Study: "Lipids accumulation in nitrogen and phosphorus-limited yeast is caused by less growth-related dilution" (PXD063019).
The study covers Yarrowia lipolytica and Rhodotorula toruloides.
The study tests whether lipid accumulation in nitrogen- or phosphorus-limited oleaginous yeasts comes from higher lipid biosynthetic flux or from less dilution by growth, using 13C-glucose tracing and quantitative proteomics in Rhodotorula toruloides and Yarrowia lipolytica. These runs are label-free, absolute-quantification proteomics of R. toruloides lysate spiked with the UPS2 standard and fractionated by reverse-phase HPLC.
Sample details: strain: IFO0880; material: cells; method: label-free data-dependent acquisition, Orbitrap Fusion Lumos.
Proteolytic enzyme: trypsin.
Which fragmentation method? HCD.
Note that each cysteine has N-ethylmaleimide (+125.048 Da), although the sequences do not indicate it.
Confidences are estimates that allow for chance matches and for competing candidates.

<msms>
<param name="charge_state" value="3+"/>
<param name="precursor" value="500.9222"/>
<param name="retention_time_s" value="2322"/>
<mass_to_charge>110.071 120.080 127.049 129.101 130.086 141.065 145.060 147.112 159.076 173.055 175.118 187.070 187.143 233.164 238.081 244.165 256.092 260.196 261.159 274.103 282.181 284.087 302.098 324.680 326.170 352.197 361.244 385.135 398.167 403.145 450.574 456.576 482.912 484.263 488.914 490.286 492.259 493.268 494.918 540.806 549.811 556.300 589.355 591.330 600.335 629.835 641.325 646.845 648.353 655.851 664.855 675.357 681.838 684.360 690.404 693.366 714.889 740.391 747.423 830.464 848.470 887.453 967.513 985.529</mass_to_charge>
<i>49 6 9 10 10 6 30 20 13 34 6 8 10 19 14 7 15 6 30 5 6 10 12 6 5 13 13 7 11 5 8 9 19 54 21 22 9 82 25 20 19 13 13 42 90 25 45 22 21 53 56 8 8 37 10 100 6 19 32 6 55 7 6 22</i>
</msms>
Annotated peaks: 147.112: y1 +K, 260.196: y2 +L, 361.244: y3 +T, 490.286: y4 +E, 589.355: y5 +V, 690.404: y6 +T, 747.423: y7 +G, 848.470: y8 +T, 985.529: y9 +H, 493.268: y9++, 549.811: y10++ +I, 600.335: y11++ +T, 664.855: y12++ +E, 693.366: y13++ +G, 173.055: b2 +N(+0.98)G, 302.098: b3 +E, 403.145: b4 +T, 129.101: y1-H2O, 130.086: y1-NH3, 830.464: y8-H2O, 967.513: y9-H2O, 484.263: y9-H2O++, 540.806: y10-H2O++, 591.330: y11-H2O++, 655.851: y12-H2O++, 684.360: y13-H2O++, 284.087: b3-H2O, 385.135: b4-H2O, 145.060: a2, 274.103: a3, 494.918: precursor-H2O+++, 141.065: TG-H2O internal, 159.076: TG internal, 187.070: GE internal, 352.197: TIH internal, 110.071: imm. H
Putative peptide: N(+0.98)GETIHTGTVETLK, 99%
Modified residues: deamidation on N1
Chemical formula: C63H105N17O25
Monoisotopic mass: 1499.7468 Da
Mass error: -1.3 ppm
Explained intensity: 72%
Measured neutral mass: 1499.745 Da